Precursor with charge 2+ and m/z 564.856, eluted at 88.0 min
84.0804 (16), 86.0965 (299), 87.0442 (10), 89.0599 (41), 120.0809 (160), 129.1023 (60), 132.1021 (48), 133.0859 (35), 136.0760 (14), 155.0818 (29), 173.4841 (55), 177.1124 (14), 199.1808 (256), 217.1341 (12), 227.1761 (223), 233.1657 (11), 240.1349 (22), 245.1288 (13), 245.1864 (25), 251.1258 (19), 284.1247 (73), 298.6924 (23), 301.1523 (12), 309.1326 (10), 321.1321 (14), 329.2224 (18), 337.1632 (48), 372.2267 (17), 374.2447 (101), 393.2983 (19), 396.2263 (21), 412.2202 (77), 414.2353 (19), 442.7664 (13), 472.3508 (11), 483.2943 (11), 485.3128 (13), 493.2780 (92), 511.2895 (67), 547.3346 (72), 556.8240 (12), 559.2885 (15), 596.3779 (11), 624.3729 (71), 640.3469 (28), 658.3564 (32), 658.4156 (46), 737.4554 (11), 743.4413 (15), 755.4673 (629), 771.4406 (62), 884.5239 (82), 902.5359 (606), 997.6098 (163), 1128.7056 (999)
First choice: LIFPGEKVLL
Assignment confidence: 99%
Modifications: none | Intensity explained: 83% | Measured neutral mass: 1127.697 Da
Fragment assignments: K-NH3 immonium = 84.08, L/I immonium = 86.10, F immonium = 120.08, y1+ = 132.10, int. PG = 155.08, a2+ = 199.18, int. FP-CO = 217.13, b2+ = 227.18, int. FP = 245.13, y2+ = 245.19, int. PGE = 284.12, b3+ = 374.24, int. PGEK = 412.22, int. GEKV = 414.24, b8++ = 442.77, y4+ = 472.35, int. PGEKV = 511.29, int. PGEKVL = 624.37, y6+ = 658.42, y7-H2O+ = 737.46, y7+ = 755.47, b8+ = 884.52, y8+ = 902.54, b9+ = 997.61, precursor+ = 1128.71

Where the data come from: The sample was prepared from Homo sapiens. Conditions of this sample: run type: fraction series; strain: SK-N-MC expressing HLA-A*02:01; material: cells; health: Ewing sarcoma; treatment: untreated; extract: HLA class I peptides (bb7.2 immunoprecipitation); fraction: 7. Protease digestion: not performed. Note that the instrument was Orbitrap Fusion.